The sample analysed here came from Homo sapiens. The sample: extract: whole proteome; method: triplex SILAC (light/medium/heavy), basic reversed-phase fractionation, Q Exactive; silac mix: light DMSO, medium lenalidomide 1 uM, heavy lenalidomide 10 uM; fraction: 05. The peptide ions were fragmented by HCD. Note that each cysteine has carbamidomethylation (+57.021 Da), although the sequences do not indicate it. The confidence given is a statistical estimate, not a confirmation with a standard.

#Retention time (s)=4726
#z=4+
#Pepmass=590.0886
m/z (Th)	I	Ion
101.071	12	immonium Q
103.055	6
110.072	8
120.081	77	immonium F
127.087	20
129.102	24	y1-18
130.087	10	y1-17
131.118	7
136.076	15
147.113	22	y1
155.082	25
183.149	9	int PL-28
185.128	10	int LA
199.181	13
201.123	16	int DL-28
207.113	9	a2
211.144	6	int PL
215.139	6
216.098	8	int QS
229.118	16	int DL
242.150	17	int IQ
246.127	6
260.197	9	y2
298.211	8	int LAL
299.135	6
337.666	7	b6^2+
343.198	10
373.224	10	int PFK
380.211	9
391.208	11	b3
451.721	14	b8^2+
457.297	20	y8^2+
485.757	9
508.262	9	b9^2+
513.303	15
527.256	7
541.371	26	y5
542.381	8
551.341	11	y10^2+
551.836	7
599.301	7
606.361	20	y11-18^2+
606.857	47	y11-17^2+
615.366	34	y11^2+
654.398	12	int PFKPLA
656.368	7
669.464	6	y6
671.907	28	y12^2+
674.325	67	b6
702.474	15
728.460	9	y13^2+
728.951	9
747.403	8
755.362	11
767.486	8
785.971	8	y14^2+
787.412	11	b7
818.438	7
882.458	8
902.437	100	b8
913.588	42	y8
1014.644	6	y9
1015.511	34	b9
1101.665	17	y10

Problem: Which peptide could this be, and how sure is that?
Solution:
1) FSRPADLDLIQSTPFKPLALK (prob. 0.99)